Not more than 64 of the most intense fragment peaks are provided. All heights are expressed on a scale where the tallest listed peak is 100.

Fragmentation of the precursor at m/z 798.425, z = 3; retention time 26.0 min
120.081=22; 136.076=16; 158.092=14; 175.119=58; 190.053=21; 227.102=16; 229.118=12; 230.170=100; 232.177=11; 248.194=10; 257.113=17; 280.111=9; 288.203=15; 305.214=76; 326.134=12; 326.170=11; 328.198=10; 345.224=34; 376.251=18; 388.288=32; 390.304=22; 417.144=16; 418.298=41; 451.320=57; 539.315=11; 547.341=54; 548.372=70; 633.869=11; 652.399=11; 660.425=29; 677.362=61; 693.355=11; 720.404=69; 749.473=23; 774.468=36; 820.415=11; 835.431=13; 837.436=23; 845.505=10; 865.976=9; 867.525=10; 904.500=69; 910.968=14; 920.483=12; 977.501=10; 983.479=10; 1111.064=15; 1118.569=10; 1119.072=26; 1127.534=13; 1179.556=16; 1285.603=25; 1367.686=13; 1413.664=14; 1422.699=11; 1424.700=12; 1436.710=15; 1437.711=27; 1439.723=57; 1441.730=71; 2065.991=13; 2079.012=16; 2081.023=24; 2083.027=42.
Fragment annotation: immonium F 120.081, immonium Y 136.076, y1-NH3 158.092, y1 175.119, y2 288.203, tag ion 305.214, y3-NH3 328.198, y3 345.224, b6 2+ 633.869, y6 720.404, y7 835.431, b9 2+ 837.436, b10 2+ 910.968, y9 1127.534, y11 1285.603, y12 1413.664
Leading candidate: [+304.2071]-NK[+304.2071]EQGTYEDFVEGLR (confidence 0.99)
Formula: C93[13C]14H167N23[15N]4O34 | Organism: Mus musculus | Neutral mass: 2392.253 Da

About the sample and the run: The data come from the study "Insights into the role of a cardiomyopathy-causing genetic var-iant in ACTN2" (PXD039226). Sample species: Mus musculus. Protease used: trypsin. The mass spectrometer was Q Exactive HF.